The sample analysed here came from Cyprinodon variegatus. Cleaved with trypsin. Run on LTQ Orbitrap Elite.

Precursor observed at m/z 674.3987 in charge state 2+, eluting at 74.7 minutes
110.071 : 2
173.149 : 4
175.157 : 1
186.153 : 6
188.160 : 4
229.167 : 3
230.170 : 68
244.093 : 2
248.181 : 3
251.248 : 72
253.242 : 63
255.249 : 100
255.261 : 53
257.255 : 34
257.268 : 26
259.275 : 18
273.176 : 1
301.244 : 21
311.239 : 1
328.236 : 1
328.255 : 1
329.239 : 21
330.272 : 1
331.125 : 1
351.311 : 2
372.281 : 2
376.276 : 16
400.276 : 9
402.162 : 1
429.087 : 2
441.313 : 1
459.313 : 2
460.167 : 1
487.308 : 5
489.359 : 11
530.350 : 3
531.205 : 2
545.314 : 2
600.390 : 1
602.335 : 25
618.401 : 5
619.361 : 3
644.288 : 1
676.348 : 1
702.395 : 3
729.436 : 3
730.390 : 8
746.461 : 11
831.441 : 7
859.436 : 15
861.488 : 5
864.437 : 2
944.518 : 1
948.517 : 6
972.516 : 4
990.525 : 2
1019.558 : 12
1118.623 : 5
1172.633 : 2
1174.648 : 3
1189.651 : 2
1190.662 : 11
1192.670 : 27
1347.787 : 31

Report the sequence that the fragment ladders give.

Neutral precursor mass: 1346.783 Da, from m/z 674.3987 at charge 2+.

Beginning at water plus a proton (19.018), read the y ions from the C-terminus:
y1 376.276: +357.258 = K(+229.16)
y2 489.359: +113.083 = L/I
y3 618.401: +129.042 = E
y4 746.461: +128.060 = Q
y5 861.488: +115.027 = D
y6 948.517: +87.029 = S
y7 1019.558: +71.041 = A
What is left from the last y ion to MH+: 328.23 = V with the terminal +229.16

b ladder, read from the N-terminal end, beginning with a proton (1.007):
b1 329.239: +328.232 = V with the terminal +229.16
b2 400.276: +71.037 = A
b3 487.308: +87.032 = S
b4 602.335: +115.027 = D
b5 730.390: +128.055 = Q
b6 859.436: +129.046 = E
b7 972.516: +113.080 = L/I
End of the b ladder to MH+ - H2O: 357.26 = K(+229.16)

The peptide that matches is (+229.16)-VASDQELK(+229.16), with a calculated mass of 1346.781 Da. Telling L from I takes more than these masses.

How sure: 99%
Explained peaks:
230.17 → tag ion
301.24 → a(1)
329.24 → b(1)
331.13 → SDQ internal
372.28 → a(2)
376.28 → y(1)
400.28 → b(2)
402.16 → ASDQ internal
459.31 → a(3)
460.17 → SDQE internal
487.31 → b(3)
489.36 → y(2)
600.39 → y(3)-H2O
602.34 → b(4)
618.40 → y(3)
702.40 → a(5)
729.44 → y(4)-NH3
730.39 → b(5)
746.46 → y(4)
831.44 → a(6)
859.44 → b(6)
861.49 → y(5)
948.52 → y(6)
972.52 → b(7)
1019.56 → y(7)
1347.79 → p